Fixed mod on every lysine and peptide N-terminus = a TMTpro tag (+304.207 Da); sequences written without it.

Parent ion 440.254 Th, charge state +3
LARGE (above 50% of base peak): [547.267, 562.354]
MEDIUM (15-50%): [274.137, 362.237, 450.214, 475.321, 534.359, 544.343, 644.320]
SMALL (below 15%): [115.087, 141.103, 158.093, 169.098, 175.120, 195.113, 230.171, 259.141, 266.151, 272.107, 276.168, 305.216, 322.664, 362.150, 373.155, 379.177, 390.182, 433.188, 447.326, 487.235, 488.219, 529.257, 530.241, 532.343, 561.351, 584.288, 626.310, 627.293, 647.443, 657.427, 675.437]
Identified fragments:
ion	m/z
int PA-CO	141.103
y1-NH3	158.093
int PA	169.098
y1	175.120
int PP	195.113
y2-NH3	259.141
int PPA	266.151
int PAC	272.107
y5^2+	274.137
y2	276.168
tag ion	305.216
y6^2+	322.664
y3-NH3	362.150
b1	362.237
int PACT	373.155
y3	379.177
y4-NH3	433.188
a2	447.326
y4	450.214
b2	475.321
y5-H2O	529.257
y5-NH3	530.241
a3	534.359
b3-H2O	544.343
y5	547.267
b3	562.354
y6-H2O	626.310
y6-NH3	627.293
y6	644.320
a4	647.443
b4-H2O	657.427
b4	675.437
Shortlist:
1) GLSLPPACTR (confident)
Modifications: only the fixed ones | Calculated monoisotopic mass: 1317.7399 Da | Bonds covered: 9 of 9 | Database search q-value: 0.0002 | Source protein: Creatine kinase U-type, mitochondrial (Ckmt1, P30275) | Stretches of unproven order: none

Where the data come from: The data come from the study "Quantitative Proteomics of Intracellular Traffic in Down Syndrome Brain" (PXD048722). The sample originates from Mus musculus. Conditions of this sample: strain: Ts65Dn x B6C3F1 offspring; material: cerebral cortex synaptic fraction; extract: Triton-insoluble synaptic fraction. The peptides come from proteins digested with trypsin. Measured on Orbitrap Fusion.